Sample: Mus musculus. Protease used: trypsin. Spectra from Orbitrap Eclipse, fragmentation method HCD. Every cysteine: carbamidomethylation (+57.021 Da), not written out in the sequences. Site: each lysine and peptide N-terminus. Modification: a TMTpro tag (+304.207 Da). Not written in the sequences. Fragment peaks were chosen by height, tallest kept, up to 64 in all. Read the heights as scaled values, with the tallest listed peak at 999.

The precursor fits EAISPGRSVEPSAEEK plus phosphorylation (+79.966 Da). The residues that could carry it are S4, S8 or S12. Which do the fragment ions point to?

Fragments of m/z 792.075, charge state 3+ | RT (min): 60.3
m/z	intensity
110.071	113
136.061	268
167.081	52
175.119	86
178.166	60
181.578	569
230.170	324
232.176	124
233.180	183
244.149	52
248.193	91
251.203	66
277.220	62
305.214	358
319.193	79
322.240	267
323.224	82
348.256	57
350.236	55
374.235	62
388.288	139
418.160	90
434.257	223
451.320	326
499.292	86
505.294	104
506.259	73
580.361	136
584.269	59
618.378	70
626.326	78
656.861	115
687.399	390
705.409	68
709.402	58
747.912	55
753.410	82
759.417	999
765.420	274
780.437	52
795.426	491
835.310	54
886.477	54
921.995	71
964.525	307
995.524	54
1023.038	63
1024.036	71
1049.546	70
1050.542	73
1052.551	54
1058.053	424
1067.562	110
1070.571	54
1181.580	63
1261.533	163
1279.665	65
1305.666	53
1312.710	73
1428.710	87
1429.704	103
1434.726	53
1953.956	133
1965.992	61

A fit to y12++ at 795.426 and y9 at 1279.665 is obtained with S4 and not with S8. Agreement with y12++ at 795.426, y6 at 964.525 and y9 at 1279.665 is found for S4 but not for S12. Site assignment: S4 (EAIS(ph)PGRSVEPSAEEK).

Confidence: 99%
Annotation:
305.214 tag ion
434.257 b1
451.320 y1
499.292 b7-H3PO4++
505.294 b2
580.361 y2
618.378 b3
626.326 internal PGRSVE
656.861 b10-H3PO4++
687.399 b4-H3PO4
709.402 y3
759.417 prec-H3PO4+++
780.437 y4
795.426 y12++
886.477 y14-H3PO4++
921.995 y15-H3PO4++
964.525 y6
1279.665 y9
1312.710 b10-H3PO4